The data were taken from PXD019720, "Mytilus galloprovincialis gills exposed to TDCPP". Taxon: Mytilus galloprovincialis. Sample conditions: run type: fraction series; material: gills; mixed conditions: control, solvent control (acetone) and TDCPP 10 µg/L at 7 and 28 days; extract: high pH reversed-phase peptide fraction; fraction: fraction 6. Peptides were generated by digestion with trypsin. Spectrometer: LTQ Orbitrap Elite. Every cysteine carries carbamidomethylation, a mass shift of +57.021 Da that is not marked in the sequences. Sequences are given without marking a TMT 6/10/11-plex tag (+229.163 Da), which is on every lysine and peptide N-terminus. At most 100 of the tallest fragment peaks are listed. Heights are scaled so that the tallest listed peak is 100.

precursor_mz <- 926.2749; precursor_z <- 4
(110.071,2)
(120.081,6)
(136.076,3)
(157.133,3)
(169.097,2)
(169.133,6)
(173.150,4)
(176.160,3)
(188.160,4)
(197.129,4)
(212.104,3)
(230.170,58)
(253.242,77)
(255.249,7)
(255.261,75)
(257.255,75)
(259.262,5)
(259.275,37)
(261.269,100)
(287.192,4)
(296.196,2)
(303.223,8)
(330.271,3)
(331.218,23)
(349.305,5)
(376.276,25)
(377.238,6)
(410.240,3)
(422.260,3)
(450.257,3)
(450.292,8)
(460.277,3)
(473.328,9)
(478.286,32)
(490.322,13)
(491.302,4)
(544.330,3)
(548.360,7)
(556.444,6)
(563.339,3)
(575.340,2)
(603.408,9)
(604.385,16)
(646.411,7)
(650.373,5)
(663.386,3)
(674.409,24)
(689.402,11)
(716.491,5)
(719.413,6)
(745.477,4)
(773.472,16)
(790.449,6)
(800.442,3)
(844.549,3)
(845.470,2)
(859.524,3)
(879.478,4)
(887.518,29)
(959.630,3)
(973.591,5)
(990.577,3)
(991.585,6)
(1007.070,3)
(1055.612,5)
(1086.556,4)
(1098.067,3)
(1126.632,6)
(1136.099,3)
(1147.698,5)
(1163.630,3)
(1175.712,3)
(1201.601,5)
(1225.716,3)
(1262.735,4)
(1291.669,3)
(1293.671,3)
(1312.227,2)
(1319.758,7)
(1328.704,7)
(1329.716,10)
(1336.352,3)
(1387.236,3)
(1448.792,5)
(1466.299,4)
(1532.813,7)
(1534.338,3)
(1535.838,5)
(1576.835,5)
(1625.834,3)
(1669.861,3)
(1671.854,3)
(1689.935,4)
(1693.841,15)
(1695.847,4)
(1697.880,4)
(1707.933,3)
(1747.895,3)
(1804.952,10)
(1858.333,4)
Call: TFPVVNPATGDKIVDIQEGDKADIDK
P(correct): 0.99
Alternative assignments: n/a
Mods: only the fixed ones
Formula: C154[13C]16H277N35[15N]4O51
Share of listed intensity explained: 36%
Backbone bonds with an ion: 20 of 25
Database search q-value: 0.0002
Organism: Mytilus galloprovincialis
Residues whose order the peaks leave open: P7-A8, T9-D11, K12-V14
Peak labels: 120.081 F immonium, 230.170 intact tag, 296.196 internal-PVV, 303.223 a1, 331.218 b1, 376.276 y1, 410.240 internal-PVVN, 450.292 a2, 460.277 b2-H2O, 478.286 b2, 491.302 y2, 544.330 internal-DKA, 575.340 b3, 604.385 y3, 646.411 a4, 674.409 b4, 719.413 y4, 745.477 a5, 773.472 b5, 790.449 y5, 845.470 y11++, 859.524 a6, 887.518 b6, 1007.070 b15++, 1055.612 b8, 1147.698 y6, 1262.735 y7, 1319.758 y8, 1328.704 b11, 1329.716 b11 iso1, 1448.792 y9, 1576.835 y10, 1689.935 y11, 1804.952 y12